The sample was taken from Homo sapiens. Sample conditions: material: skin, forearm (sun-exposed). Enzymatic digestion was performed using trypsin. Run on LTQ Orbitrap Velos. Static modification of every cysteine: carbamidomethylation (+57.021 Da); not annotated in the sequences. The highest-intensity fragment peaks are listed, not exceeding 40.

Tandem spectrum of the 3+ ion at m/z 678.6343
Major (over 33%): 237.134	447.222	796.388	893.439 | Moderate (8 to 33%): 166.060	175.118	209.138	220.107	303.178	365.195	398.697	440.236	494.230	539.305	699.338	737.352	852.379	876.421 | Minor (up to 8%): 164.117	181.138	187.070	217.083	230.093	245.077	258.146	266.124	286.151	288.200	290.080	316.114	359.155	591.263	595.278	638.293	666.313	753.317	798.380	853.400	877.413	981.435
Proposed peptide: VHQETAADECPPCVHGAR (secure, 99%)
Formula: C82H128N28O29S2
Theoretical neutral mass: 2032.8843 Da
Precursor mass error: -1.6 ppm
Matched intensity: 86%
Cleavages seen: 15 of 17
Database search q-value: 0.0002
Source protein: Collagen alpha-1(XVI) chain (COL16A1, Q07092)
Taxon: Homo sapiens
Precursor neutral mass: 2032.881 Da
Peak identities: y1 = 175.118, internal AD = 187.070, a2 = 209.138, internal DE-CO = 217.083, b2 = 237.134, internal DE = 245.077, internal HQ = 266.124, y3-NH3 = 286.151, internal EC = 290.080, y3 = 303.178, internal ADE = 316.114, internal QET = 359.155, b3 = 365.195, y7^2 = 398.697, y4 = 440.236, y8^2 = 447.222, b4 = 494.230, y5 = 539.305, b5 = 595.278, b6 = 666.313, y6 = 699.338, b7 = 737.352, y7 = 796.388, b8 = 852.379, y8-NH3 = 876.421, y8 = 893.439, b9 = 981.435